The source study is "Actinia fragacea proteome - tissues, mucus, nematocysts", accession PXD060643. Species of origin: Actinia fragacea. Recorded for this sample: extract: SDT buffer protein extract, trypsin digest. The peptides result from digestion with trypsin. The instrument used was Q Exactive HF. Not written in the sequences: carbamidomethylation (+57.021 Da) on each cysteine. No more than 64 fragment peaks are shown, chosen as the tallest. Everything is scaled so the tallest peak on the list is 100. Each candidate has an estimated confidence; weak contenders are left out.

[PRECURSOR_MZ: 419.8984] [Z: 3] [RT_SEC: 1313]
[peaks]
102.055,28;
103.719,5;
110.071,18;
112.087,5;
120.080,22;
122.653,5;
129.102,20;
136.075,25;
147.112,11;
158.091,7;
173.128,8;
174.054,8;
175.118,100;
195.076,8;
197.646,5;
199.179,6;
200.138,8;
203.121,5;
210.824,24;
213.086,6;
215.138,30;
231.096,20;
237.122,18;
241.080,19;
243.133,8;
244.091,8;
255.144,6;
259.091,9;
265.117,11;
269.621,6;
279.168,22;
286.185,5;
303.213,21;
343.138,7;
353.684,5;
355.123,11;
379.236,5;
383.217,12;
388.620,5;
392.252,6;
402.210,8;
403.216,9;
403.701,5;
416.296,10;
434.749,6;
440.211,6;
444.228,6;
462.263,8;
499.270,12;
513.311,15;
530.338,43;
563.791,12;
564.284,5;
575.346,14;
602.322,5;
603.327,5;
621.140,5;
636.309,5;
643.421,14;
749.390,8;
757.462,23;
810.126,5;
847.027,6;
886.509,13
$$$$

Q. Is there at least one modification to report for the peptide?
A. No, none.

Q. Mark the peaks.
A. 175.118 y1 | 303.213 y2 | 416.296 y3 | 530.338 y4 | 643.421 y5 | 757.462 y6 | 379.236 y6^2 | 886.509 y7 | 243.133 b2 | 158.091 y1-NH3 | 286.185 y2-NH3 | 200.138 y3-NH3^2 | 513.311 y4-NH3 | 434.749 y7-H2O^2 | 499.270 y8-H2O^2 | 563.791 y9-H2O^2 | 564.284 y9-NH3^2 | 215.138 a2 | 231.096 internal-EE-CO | 241.080 internal-EE-H2O | 244.091 internal-EN | 259.091 internal-EE | 102.055 imm. E | 112.087 imm. R-NH3

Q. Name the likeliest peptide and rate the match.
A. LEEENINLKR (secure, 99%)

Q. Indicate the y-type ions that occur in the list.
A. y1, y2, y3, y4, y5, y6 and y7.

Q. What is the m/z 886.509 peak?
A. That's y7 at m/z 886.509, in other words the last 7 residues (ENINLKR), charge 1+.

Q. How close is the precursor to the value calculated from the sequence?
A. The computed m/z is 419.8981; the error is therefore +0.7 ppm.

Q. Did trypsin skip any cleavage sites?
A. 1 (after K9).